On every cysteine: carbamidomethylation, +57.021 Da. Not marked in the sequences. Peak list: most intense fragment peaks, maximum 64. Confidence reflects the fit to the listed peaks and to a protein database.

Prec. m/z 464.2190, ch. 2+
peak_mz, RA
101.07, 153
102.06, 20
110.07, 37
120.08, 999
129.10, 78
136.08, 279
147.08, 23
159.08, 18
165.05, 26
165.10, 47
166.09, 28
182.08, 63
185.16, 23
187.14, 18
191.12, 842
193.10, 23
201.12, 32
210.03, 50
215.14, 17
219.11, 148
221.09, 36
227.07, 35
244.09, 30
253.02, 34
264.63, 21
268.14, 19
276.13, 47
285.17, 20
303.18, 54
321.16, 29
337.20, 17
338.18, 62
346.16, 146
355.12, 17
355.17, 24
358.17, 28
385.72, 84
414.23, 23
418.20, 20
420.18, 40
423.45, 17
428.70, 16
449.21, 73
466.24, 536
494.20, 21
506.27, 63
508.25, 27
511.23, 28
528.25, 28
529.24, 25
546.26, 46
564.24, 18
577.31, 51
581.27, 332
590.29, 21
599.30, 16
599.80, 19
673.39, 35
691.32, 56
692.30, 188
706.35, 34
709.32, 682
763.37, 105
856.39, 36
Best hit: AFQDQRY - 0.99
Modifications: none; Chemical formula: C41H58N12O13; Monoisotopic mass: 926.4246 Da; Bond coverage: 6 of 6; Protein: Fascin (FSCN1, Q16658); Location: 180-186; Organism: Homo sapiens; Neutral mass: 926.423 Da
Ions assigned: [(182.08, "y_1"), (338.18, "y_2"), (466.24, "y_3"), (581.27, "y_4"), (709.32, "y_5"), (355.17, "y_5^2"), (856.39, "y_6"), (428.70, "y_6^2"), (219.11, "b_2"), (321.16, "y_2-NH3"), (449.21, "y_3-NH3"), (564.24, "y_4-NH3"), (691.32, "y_5-H2O"), (692.30, "y_5-NH3"), (346.16, "y_5-H2O^2"), (420.18, "y_6-NH3^2"), (191.12, "a_2"), (244.09, "QD internal"), (276.13, "FQ internal"), (285.17, "QR internal"), (528.25, "QDQR internal"), (101.07, "imm(Q)"), (120.08, "imm(F)"), (136.08, "imm(Y)")]

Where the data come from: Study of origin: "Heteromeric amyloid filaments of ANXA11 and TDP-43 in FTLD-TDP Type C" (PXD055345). The biological source of the sample is Homo sapiens. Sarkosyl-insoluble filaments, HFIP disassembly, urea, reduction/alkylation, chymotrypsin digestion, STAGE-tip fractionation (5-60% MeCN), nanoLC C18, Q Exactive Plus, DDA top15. Recorded for this sample: material: prefrontal cortex, sarkosyl-insoluble filament extract; clinical group: FTLD-TDP type C; extract: sarkosyl-insoluble, chymotrypsin digest; fraction: 1. enzyme=chymotrypsin. The instrument was Q Exactive Plus, and the fragmentation method was HCD.